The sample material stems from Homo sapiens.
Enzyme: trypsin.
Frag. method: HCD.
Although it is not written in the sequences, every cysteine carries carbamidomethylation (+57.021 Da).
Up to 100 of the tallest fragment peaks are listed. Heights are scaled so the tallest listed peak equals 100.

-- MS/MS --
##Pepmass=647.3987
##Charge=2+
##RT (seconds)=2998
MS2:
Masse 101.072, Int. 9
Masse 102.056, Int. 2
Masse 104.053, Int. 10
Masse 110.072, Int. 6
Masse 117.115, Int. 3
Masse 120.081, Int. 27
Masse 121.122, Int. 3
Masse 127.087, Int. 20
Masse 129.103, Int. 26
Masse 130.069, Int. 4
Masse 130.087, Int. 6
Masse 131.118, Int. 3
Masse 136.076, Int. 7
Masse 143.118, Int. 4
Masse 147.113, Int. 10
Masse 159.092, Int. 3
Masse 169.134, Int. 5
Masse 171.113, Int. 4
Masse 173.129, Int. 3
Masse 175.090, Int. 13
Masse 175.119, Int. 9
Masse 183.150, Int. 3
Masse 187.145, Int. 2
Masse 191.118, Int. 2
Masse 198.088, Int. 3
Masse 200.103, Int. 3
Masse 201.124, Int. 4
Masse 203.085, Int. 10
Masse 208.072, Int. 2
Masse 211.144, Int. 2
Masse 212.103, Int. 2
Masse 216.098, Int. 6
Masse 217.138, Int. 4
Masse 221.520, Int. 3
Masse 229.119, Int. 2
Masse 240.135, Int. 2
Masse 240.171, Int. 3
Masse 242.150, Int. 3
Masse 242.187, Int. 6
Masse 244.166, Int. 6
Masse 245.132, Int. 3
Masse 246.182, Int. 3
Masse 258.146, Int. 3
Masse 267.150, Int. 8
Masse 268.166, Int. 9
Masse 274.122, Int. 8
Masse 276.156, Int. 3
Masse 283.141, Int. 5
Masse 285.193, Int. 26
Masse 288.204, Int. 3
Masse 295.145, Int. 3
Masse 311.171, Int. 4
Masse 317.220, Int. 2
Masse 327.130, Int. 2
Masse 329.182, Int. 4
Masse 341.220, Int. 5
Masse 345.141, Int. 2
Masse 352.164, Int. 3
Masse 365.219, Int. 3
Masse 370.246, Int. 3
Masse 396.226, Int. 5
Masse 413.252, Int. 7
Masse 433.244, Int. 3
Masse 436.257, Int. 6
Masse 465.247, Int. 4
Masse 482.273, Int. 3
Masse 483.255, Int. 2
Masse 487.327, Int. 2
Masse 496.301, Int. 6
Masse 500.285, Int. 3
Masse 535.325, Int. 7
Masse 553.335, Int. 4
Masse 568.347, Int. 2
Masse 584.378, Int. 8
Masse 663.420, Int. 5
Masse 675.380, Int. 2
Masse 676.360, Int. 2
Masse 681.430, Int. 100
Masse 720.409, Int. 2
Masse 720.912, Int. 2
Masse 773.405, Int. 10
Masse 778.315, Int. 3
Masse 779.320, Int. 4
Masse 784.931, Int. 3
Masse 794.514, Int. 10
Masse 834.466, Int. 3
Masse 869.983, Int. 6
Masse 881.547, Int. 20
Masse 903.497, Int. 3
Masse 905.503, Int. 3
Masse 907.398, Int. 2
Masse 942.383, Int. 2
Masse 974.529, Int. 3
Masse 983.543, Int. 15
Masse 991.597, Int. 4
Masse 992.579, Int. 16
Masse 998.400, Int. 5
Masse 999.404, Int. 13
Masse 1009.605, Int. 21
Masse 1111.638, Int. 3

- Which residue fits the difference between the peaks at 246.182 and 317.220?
  Subtraction gives 71.038, which matches the residue mass of alanine (A) (71.037).

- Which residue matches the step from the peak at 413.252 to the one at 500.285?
  The residue mass of serine (S) is 87.032, which matches the gap of 87.033.

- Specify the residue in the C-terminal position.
  Lysine (K)

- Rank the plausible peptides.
  [+43.0058]-LKQSLPPGLAVK [very high]

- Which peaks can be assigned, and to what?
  [(101.072, "Imm-Q"), (129.103, "a1"), (130.087, "y1-17"), (143.118, "int(GL-28)"), (147.113, "y1"), (171.113, "int(GL)"), (173.129, "int(SL-28)"), (183.150, "int(LP-28)"), (198.088, "int(QS-18)"), (201.124, "int(SL)"), (211.144, "int(LP)"), (216.098, "int(QS)"), (242.150, "int(GLA)"), (246.182, "y2"), (268.166, "b2-17"), (285.193, "b2"), (311.171, "int(QSL-18)"), (317.220, "y3"), (329.182, "int(QSL)"), (341.220, "y7^2+"), (365.219, "int(LPPG)"), (396.226, "b3-17"), (413.252, "b3"), (436.257, "int(PPGLA)"), (482.273, "b4-18"), (483.255, "b4-17"), (487.327, "y5"), (496.301, "y10-18^2+"), (500.285, "b4"), (535.325, "int(PPGLAV)"), (584.378, "y6"), (681.430, "y7"), (794.514, "y8"), (881.547, "y9"), (991.597, "y10-18"), (992.579, "y10-17"), (1009.605, "y10")]

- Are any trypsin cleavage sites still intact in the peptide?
  Yes, 1: after K2.

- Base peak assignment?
  That peak, m/z 681.430, is y7: the last 7 residues (PPGLAVK), charge 1+.

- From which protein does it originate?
  Large ribosomal subunit protein eL38 (RPL38, P63173), residues 56 to 67.

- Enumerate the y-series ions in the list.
  y1, y2, y3, y5, y6, y7, y8, y9 and y10.